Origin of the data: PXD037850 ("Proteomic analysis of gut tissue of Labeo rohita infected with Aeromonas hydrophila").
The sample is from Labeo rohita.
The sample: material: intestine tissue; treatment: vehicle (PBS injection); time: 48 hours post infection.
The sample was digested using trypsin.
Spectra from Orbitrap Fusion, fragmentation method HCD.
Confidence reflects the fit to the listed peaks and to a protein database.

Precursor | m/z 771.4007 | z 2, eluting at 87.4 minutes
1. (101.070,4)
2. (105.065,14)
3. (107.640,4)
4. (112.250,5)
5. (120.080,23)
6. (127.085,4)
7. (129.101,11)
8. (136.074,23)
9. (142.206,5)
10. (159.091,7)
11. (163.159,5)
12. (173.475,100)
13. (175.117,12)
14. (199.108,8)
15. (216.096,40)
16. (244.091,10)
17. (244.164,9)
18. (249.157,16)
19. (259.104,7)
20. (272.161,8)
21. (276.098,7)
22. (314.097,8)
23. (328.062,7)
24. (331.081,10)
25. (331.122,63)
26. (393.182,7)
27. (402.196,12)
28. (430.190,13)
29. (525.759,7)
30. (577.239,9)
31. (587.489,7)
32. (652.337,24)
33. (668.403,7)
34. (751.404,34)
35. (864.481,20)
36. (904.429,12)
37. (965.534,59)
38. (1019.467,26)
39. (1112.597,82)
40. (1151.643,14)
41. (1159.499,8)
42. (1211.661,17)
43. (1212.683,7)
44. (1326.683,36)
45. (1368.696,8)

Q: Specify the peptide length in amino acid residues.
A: Number of residues: 13.

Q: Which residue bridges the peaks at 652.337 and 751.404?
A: The spacing of 99.067 matches valine (V), whose residue mass is 99.068.

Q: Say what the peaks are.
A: 175.117 -> y1 +R, 652.337 -> y5, 751.404 -> y6 +V, 864.481 -> y7 +L, 965.534 -> y8 +T, 1112.597 -> y9 +F, 1211.661 -> y10 +V, 1326.683 -> y11 +D, 216.096 -> b2 +SQ, 331.122 -> b3 +D, 430.190 -> b4 +V, 314.097 -> b3-NH3, 402.196 -> a4, 244.091 -> int. QD, 101.070 -> immonium Q, 120.080 -> immonium F, 136.074 -> immonium Y

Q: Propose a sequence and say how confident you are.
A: SQDVFTLVQYVSR (99%)

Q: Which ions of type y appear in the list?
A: y1, y5, y6, y7, y8, y9, y10 and y11.